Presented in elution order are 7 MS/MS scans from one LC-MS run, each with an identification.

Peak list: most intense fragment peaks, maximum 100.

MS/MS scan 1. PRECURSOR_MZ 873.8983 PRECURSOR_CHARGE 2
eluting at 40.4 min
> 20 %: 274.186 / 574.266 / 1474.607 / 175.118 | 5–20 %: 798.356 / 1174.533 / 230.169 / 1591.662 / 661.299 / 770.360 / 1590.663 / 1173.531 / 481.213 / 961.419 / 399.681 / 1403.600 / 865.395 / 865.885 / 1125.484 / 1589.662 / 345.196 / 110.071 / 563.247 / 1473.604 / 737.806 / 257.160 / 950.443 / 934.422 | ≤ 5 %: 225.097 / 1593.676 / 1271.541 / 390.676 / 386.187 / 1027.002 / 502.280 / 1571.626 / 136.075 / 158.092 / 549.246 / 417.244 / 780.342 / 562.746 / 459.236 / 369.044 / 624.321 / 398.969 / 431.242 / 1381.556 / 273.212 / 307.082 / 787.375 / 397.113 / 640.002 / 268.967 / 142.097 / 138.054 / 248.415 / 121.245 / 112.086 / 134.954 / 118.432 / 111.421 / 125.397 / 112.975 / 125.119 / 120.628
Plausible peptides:
- [+229.1629]-DNDSHYYFSDVR 99%
Mods: a TMT 6/10/11-plex tag on the N-terminus; Calculated monoisotopic mass: 1745.7848 Da; Error: -1.6 ppm; Bonds covered: 10 of 11; Observed mass: 1745.782 Da
Labelled peaks: 175.118 y1 | 274.186 y2 | 1173.531 y9 | 345.196 b1 | 459.236 b2 | 574.266 b3 | 661.299 b4 | 798.356 b5 | 961.419 b6 | 481.213 b6²⁺ | 562.746 b7²⁺ | 1271.541 b8 | 1473.604 b10 | 158.092 y1-NH3 | 257.160 y2-NH3 | 780.342 b5-H2O | 431.242 a2 | 770.360 a5 | 225.097 int SH | 110.071 imm. H | 112.086 imm. R-NH3 | 136.075 imm. Y | 230.169 tag ion

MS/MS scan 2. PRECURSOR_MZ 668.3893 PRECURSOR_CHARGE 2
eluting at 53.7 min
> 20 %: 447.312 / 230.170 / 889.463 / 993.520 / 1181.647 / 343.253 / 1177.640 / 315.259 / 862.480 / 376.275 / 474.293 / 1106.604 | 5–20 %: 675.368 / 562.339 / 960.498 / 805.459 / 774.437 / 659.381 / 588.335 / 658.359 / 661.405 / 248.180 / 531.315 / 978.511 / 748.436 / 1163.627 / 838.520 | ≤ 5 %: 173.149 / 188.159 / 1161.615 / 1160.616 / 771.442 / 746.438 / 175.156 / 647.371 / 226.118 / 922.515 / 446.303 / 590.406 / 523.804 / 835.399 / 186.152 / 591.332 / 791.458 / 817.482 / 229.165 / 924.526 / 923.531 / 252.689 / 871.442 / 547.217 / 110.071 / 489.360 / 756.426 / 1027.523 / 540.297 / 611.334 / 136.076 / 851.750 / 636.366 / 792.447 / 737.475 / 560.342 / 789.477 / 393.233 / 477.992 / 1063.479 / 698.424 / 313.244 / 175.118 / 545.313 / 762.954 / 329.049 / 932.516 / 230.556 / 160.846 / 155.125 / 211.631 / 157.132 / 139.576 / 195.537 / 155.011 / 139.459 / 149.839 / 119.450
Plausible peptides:
- [+229.1629]-IMGGSVDAK[+229.1629] 99%
Mods: a TMT 6/10/11-plex tag on the N-terminus and a TMT 6/10/11-plex tag on K9; Calculated monoisotopic mass: 1334.7634 Da; Error: +0.5 ppm; Bonds covered: 8 of 8; Observed mass: 1334.764 Da
Labelled peaks: 376.275 y1 | 447.312 y2 | 562.339 y3 | 661.405 y4 | 748.436 y5 | 805.459 y6 | 862.480 y7 | 993.520 y8 | 343.253 b1 | 474.293 b2 | 531.315 b3 | 588.335 b4 | 675.368 b5 | 774.437 b6 | 889.463 b7 | 960.498 b8 | 545.313 y3-NH3 | 756.426 b6-H2O | 315.259 a1 | 446.303 a2 | 560.342 a4 | 647.371 a5 | 746.438 a6 | 659.381 precursor-H2O²⁺ | 230.170 tag ion

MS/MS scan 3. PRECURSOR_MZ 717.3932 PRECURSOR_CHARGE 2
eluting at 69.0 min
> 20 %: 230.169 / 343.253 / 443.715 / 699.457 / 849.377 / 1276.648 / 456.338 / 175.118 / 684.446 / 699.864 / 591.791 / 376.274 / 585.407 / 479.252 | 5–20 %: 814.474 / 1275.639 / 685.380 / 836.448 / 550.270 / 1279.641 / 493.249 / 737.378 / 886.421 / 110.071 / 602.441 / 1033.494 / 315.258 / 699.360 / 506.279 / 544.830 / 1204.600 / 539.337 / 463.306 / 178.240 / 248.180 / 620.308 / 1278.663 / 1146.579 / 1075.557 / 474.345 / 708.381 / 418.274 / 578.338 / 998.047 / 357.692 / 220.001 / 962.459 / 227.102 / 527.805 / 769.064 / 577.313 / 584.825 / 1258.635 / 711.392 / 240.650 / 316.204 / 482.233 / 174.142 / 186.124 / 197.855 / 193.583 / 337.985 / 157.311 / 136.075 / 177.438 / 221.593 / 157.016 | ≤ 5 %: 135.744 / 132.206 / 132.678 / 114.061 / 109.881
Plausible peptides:
- [+229.1629]-STSDNDIALLR 90%
Mods: a TMT 6/10/11-plex tag on the N-terminus; Calculated monoisotopic mass: 1432.7725 Da; Error: -0.4 ppm; Bonds covered: 6 of 10; Observed mass: 1432.772 Da
Labelled peaks: 175.118 y1 | 585.407 y5 | 814.474 y7 | 620.308 b4 | 849.377 b6 | 962.459 b7 | 1033.494 b8 | 1146.579 b9 | 708.381 precursor-H2O²⁺ | 230.169 tag ion

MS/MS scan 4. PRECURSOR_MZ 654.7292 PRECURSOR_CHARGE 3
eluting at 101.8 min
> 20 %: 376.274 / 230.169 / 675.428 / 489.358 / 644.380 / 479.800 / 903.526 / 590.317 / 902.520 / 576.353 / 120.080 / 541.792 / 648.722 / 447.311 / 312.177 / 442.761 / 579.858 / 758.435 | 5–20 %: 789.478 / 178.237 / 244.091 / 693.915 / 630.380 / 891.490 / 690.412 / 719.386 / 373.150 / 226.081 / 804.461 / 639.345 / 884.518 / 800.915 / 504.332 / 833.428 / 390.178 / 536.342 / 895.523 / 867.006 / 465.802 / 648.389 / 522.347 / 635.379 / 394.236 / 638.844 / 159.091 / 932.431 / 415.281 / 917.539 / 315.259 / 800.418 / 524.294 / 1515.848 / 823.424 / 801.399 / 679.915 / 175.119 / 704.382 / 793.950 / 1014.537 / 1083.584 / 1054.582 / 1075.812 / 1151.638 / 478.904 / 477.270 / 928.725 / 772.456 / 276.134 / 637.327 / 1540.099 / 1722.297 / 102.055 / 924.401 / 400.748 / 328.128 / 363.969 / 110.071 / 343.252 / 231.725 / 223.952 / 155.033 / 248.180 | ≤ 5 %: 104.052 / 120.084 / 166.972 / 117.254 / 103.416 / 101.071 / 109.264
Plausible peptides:
- [+229.1629]-LK[+229.1629]EELSEVEAK[+229.1629] 99%
Mods: a TMT 6/10/11-plex tag on the N-terminus, a TMT 6/10/11-plex tag on K2 and a TMT 6/10/11-plex tag on K11; Calculated monoisotopic mass: 1961.1653 Da; Error: +0.2 ppm; Bonds covered: 9 of 10; Observed mass: 1961.166 Da
Labelled peaks: 376.274 y1 | 447.311 y2 | 576.353 y3 | 675.428 y4 | 804.461 y5 | 891.490 y6 | 343.252 b1 | 415.281 b3²⁺ | 479.800 b4²⁺ | 536.342 b5²⁺ | 579.858 b6²⁺ | 644.380 b7²⁺ | 693.915 b8²⁺ | 1515.848 b9 | 758.435 b9²⁺ | 793.950 b10²⁺ | 635.379 b7-H2O²⁺ | 315.259 a1 | 648.722 precursor-H2O³⁺ | 102.055 imm. E | 230.169 tag ion

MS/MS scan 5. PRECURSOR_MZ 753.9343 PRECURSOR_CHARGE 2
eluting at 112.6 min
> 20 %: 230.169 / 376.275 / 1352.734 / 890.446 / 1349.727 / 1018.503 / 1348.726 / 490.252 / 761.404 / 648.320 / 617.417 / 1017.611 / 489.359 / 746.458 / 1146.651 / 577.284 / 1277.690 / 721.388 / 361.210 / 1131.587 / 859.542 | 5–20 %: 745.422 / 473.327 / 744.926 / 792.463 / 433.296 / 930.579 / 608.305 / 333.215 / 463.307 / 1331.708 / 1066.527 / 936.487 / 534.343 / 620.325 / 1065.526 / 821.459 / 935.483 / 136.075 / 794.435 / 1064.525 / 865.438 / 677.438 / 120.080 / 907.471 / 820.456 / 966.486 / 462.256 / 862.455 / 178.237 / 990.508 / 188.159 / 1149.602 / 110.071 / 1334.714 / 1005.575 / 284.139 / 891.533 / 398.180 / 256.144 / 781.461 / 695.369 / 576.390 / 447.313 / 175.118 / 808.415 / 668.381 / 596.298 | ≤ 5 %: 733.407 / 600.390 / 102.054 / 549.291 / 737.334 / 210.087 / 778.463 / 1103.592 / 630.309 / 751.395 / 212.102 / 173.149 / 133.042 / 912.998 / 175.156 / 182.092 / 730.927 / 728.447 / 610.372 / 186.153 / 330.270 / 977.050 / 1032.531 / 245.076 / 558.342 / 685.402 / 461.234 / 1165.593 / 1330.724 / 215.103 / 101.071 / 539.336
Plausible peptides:
- [+229.1629]-MESALEQLK[+229.1629] 99%
Mods: a TMT 6/10/11-plex tag on the N-terminus and a TMT 6/10/11-plex tag on K9; Calculated monoisotopic mass: 1505.8529 Da; Error: +0.8 ppm; Bonds covered: 8 of 8; Observed mass: 1505.854 Da
Labelled peaks: 376.275 y1 | 489.359 y2 | 617.417 y3 | 746.458 y4 | 859.542 y5 | 930.579 y6 | 1017.611 y7 | 1146.651 y8 | 361.210 b1 | 490.252 b2 | 577.284 b3 | 648.320 b4 | 761.404 b5 | 890.446 b6 | 1018.503 b7 | 1131.587 b8 | 600.390 y3-NH3 | 728.447 y4-H2O | 630.309 b4-H2O | 333.215 a1 | 462.256 a2 | 549.291 a3 | 620.325 a4 | 733.407 a5 | 862.455 a6 | 990.508 a7 | 1103.592 a8 | 744.926 precursor-H2O²⁺ | 745.422 precursor-NH3²⁺ | 101.071 imm. Q | 102.054 imm. E | 230.169 tag ion

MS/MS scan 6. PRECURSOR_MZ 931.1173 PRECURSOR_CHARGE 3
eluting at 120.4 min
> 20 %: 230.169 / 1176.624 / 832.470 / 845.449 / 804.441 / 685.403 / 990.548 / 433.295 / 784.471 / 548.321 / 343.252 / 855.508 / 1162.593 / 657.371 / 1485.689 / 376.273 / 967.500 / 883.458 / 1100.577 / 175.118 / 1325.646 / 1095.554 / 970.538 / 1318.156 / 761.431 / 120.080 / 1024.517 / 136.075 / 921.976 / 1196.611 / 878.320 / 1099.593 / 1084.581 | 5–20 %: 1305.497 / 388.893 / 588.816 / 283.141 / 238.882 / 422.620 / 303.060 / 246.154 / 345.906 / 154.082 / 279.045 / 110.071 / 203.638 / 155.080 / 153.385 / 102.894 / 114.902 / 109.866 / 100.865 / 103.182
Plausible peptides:
- [+229.1629]-QIGEFYGATEC[+57.0215]NC[+57.0215]SIANVDGK[+229.1629] 98%
Mods: a TMT 6/10/11-plex tag on the N-terminus, carbamidomethylation on C11, carbamidomethylation on C13 and a TMT 6/10/11-plex tag on K21; Calculated monoisotopic mass: 2790.3359 Da; Error: -2.1 ppm; Bonds covered: 13 of 20; Observed mass: 2790.330 Da
Labelled peaks: 376.273 y1 | 433.295 y2 | 548.321 y3 | 761.431 y5 | 832.470 y6 | 657.371 b4 | 804.441 b5 | 967.500 b6 | 1024.517 b7 | 1095.554 b8 | 1196.611 b9 | 1325.646 b10 | 1485.689 b11 | 120.080 imm. F | 136.075 imm. Y | 230.169 tag ion

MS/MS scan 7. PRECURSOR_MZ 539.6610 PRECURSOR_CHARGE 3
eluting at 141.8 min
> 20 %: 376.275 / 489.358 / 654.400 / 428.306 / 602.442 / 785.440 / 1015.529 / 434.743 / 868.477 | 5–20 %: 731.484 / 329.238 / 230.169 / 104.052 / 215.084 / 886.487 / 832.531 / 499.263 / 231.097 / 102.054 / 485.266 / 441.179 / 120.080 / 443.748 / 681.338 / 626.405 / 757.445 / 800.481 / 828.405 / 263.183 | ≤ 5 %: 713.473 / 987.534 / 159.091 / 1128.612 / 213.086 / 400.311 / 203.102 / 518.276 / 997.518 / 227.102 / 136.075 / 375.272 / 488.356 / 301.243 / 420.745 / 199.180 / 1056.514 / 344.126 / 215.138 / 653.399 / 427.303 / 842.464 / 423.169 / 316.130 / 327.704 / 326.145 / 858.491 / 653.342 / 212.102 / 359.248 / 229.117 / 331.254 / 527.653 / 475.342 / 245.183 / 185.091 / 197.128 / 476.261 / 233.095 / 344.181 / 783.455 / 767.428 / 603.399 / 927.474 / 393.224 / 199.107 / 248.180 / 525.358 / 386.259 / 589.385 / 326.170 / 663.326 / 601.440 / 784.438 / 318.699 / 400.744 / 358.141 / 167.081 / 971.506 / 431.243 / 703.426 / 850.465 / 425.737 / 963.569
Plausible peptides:
- [+229.1629]-VVPEMTELLK[+229.1629] 99%
Mods: a TMT 6/10/11-plex tag on the N-terminus and a TMT 6/10/11-plex tag on K10; Calculated monoisotopic mass: 1615.9625 Da; Error: -0.8 ppm; Bonds covered: 9 of 9; Observed mass: 1615.961 Da
Labelled peaks: 376.275 y1 | 489.358 y2 | 245.183 y2²⁺ | 602.442 y3 | 731.484 y4 | 832.531 y5 | 963.569 y6 | 329.238 b1 | 428.306 b2 | 525.358 b3 | 654.400 b4 | 785.440 b5 | 886.487 b6 | 1015.529 b7 | 1128.612 b8 | 359.248 y1-NH3 | 713.473 y4-H2O | 767.428 b5-H2O | 868.477 b6-H2O | 997.518 b7-H2O | 301.243 a1 | 400.311 a2 | 626.405 a4 | 757.445 a5 | 858.491 a6 | 987.534 a7 | 197.128 int VP | 199.107 int PE-CO | 203.102 int TE-CO | 213.086 int TE-H2O | 215.084 int MT-H2O | 227.102 int PE | 231.097 int TE | 233.095 int MT | 326.170 int VPE | 344.181 int TEL | 358.141 int PEM | 102.054 imm. E | 104.052 imm. M | 230.169 tag ion

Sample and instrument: Sample origin: Felis catus. Sample details: material: kidney cortex. Protease for the digest: trypsin. Instrument of acquisition: Orbitrap Fusion Lumos.